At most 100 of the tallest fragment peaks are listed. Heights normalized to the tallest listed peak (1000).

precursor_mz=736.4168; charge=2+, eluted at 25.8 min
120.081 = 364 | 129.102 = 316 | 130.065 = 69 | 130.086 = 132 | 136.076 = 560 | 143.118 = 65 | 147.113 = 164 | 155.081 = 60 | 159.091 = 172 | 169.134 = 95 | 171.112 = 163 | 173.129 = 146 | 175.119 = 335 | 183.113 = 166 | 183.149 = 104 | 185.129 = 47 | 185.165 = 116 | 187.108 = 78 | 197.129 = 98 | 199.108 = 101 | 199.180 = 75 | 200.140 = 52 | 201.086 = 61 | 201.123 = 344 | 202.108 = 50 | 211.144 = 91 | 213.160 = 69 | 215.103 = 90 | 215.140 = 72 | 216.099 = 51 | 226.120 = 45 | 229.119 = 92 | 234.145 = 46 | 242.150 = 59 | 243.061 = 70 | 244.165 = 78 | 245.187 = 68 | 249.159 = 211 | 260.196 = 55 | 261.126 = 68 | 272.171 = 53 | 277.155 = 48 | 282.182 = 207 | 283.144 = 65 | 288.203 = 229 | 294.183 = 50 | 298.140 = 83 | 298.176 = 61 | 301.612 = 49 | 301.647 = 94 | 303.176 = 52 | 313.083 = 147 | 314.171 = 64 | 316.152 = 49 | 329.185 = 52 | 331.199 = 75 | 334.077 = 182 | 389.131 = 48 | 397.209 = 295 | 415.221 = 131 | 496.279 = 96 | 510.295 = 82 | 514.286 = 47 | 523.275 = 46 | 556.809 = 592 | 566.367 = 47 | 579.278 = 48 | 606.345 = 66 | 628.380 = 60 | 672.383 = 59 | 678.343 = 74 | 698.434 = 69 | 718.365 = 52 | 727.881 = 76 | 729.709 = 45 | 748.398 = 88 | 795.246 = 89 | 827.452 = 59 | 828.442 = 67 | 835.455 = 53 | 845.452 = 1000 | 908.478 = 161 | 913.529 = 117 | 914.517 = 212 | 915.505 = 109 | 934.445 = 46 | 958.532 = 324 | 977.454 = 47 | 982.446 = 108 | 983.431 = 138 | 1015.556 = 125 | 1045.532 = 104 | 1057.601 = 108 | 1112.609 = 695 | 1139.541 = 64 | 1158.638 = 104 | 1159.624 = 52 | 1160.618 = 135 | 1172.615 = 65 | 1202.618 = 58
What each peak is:
  175.119 y1 +R
  288.203 y2 +I
  748.398 y6
  845.452 y7 +P
  958.532 y8 +I
  1057.601 y9 +V
  1158.638 y10 +T
  215.103 b2 +VD
  314.171 b3 +V
  415.221 b4 +T
  514.286 b5 +V
  827.452 y7-H2O
  397.209 b4-H2O
  496.279 b5-H2O
  187.108 a2
  298.140 DVT-H2O internal
  316.152 DVT internal
  120.081 imm. F
ID: VDVTVIPPFTDIR
Match probability: 70%
Alternatives: VDVTVIPPFTDLR - 20%
The I/L forms fit the peaks equally well.

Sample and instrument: Enzymatic digestion was performed using trypsin. Mass spectrometer Q Exactive HF, fragmentation HCD.